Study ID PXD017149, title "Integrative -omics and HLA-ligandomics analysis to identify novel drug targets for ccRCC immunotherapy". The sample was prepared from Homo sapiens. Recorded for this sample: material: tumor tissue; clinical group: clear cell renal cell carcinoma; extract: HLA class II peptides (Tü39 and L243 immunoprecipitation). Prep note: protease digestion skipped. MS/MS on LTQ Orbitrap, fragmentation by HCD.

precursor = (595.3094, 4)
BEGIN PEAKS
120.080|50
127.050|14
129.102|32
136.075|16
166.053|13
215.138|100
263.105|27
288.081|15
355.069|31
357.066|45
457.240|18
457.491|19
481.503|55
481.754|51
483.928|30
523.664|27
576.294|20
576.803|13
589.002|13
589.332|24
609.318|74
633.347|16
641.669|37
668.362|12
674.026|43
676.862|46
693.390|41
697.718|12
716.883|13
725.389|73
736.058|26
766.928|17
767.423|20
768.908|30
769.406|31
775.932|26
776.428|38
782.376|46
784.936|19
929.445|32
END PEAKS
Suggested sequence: GDDAPRAVFPSIVGRPRHQGVM(ox), probability 0.90
Modified residues: oxidation on M22; Monoisotopic mass: 2377.2073 Da; Mass error: +0.5 ppm; Intensity explained: 34%; Bonds covered: 8 of 21; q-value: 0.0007; Residues the ladder does not order: G1-D2, A4-V8, V13-V21
Peak labels:
725.389 y13++
120.080 immonium F
676.862 y12++
782.376 b8
693.390 y13-CH4SO++
929.445 b9
483.928 y13+++
736.058 y20+++
576.294 internal-PRHQG
633.347 y11++
288.081 b3
166.053 y1
576.803 y10++
697.718 y19+++